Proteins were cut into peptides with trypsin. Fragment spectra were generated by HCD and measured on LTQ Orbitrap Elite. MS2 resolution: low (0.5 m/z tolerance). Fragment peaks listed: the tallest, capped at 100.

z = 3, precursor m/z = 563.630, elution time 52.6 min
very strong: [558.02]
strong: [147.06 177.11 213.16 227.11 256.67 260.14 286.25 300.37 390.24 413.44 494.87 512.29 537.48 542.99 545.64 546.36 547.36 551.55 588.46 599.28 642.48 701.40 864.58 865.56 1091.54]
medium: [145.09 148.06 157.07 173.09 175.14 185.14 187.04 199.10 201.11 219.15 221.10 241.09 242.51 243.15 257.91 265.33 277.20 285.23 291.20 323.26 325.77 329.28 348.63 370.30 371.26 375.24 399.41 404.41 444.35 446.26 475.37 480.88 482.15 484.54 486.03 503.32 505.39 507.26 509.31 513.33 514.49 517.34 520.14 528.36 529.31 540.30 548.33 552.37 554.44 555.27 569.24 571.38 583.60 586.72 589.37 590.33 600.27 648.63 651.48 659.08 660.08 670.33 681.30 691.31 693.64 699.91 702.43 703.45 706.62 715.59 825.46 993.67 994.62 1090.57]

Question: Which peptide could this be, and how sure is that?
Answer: {"RAFHSPEYLAEQLK": "almost certain, 99%"}

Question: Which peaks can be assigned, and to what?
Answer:
147.06  y1
243.15  y2-NH3
256.67  b4++
260.14  y2
300.37  b5++
370.30  y3-H2O
375.24  b3
413.44  b7++
494.87  b8++
512.29  b4
517.34  y4
545.64  y9++
551.55  b9++
558.02  precursor-H2O+++
586.72  b10++
588.46  y5
599.28  b5
600.27  b5 M+1
642.48  b11-H2O++
651.48  b11++
701.40  y6
702.43  y6 M+1
715.59  b12++
825.46  b7
1090.57  y9